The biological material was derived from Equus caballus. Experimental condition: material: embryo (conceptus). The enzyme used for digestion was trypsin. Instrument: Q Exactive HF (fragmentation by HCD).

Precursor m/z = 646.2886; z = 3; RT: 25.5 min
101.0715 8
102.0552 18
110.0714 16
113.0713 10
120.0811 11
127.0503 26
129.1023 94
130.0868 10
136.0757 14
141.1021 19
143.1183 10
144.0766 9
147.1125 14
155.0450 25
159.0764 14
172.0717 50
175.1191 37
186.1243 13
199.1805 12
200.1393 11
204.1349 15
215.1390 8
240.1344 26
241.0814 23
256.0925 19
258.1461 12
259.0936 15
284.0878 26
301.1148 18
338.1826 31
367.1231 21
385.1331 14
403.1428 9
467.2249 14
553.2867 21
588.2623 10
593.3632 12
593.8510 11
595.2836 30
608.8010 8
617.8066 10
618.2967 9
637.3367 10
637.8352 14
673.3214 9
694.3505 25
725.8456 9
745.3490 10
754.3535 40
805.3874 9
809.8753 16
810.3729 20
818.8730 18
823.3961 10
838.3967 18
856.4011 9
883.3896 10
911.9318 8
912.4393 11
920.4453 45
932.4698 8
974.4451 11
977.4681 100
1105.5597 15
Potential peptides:
1. GNEEGSEEKGPEVQEYR (prob. 99%)
Molecular formula: C79H121N23O34
Precursor error: -0.3 ppm
Residues whose order the peaks leave open: G1-N2, S6-E7
Explained peaks:
immonium Q	101.07
immonium E	102.06
immonium Y	136.08
a2	144.08
b2-NH3	155.05
b2	172.07
y1	175.12
KG internal	186.12
EK-H2O internal	240.13
EE-H2O internal	241.08
EK internal	258.15
EE internal	259.09
b3-NH3	284.09
b3	301.11
y2	338.18
EEGS internal	403.14
y3	467.22
y9++	553.29
y4	595.28
y10-H2O++	608.80
y10++	617.81
y11-H2O++	673.32
y5	694.35
y12++	725.85
y13-H2O++	745.35
y13++	754.35
y6-H2O	805.39
y14-H2O++	809.88
y14-NH3++	810.37
y14++	818.87
y6	823.40
y15++	883.39
y7	920.45
y8	977.47
y9	1105.56